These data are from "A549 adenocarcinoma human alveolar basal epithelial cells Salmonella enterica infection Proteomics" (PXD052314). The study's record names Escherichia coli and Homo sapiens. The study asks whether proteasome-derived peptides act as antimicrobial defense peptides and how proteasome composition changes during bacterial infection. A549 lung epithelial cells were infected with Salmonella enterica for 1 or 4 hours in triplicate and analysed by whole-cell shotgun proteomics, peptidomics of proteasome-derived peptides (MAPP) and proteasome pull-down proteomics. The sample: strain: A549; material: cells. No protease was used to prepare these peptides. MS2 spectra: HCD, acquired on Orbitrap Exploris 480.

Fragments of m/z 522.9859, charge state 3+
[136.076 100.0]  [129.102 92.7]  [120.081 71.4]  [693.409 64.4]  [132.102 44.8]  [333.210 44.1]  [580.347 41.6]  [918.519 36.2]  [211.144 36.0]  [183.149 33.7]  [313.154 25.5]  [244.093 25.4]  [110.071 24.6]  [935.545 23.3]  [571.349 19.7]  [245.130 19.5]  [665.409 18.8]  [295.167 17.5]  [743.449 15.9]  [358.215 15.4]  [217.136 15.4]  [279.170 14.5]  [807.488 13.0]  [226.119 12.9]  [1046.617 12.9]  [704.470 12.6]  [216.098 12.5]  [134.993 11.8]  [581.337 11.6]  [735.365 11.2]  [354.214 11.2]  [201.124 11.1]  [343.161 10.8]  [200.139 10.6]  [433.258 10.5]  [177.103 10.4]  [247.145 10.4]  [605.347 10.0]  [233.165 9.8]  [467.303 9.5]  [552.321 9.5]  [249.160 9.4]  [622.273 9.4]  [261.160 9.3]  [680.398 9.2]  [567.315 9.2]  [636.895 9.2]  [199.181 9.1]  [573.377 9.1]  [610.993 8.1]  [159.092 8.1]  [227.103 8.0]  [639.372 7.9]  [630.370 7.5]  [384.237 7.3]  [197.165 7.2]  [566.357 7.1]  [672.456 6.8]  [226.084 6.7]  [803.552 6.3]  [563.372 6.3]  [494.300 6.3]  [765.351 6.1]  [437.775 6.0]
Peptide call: LYRFLPQKIIYL, 99%
Modified residues: none | Theoretical neutral mass: 1565.9334 Da | Bond coverage: 7 of 11 | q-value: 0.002 | From protein: Proteasome activator complex subunit 2 (PSME2, Q9UL46) | Location: 32-43 | Observed mass: 1565.936 Da
Assigned peaks: 120.08: imm F, 132.10: y1, 136.08: imm Y, 217.14: b3^2+, 249.16: a2, 295.17: y2, 354.21: PQK internal, 358.22: FLP internal, 433.26: b3, 437.78: y7^2+, 571.35: b9-18^2+, 580.35: b9^2+, 636.90: b10^2+, 665.41: a5, 693.41: b5, 743.45: PQKIIY internal, 918.52: b7, 1046.62: b8